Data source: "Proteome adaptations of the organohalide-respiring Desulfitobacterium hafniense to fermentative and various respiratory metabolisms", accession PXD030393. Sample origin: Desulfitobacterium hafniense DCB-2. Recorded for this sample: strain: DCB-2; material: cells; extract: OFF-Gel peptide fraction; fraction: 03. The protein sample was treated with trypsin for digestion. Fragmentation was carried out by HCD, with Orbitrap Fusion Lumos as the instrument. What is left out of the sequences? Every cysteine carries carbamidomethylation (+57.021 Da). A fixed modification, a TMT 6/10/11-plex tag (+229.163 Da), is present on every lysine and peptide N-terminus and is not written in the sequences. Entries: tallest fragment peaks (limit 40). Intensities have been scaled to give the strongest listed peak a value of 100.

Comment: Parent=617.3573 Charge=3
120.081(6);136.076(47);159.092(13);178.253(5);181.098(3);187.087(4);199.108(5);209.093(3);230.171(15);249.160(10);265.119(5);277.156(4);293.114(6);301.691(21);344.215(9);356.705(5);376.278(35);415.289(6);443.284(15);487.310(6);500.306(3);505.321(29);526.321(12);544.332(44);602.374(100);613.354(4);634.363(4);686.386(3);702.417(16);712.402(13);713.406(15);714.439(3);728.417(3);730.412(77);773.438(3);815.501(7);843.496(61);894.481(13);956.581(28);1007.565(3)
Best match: NVTWILYEPEK
Confidence: 0.99
From protein: Methyltransferase type 11 (Dhaf_0334, B8G0Y2); Position in protein: 120-130; Organism: Desulfitobacterium hafniense
Annotation: {"y3": 602.374, "b4": 730.412, "b5": 843.496, "Y immonium": 136.076, "b3": 544.332, "y1": 376.278, "y2": 505.321, "b6": 956.581, "y3²⁺": 301.691, "a4": 702.417, "b2": 443.284, "y4-H2O": 713.406, "cleaved tag": 230.171, "W immonium": 159.092, "b4-H2O": 712.402, "y5": 894.481, "b3-H2O": 526.321, "internal LY-CO": 249.160, "b1": 344.215, "a5": 815.501, "y2-H2O": 487.310, "a2": 415.289, "internal YE": 293.114, "internal YE-CO": 265.119, "internal LY": 277.156, "y6": 1007.565}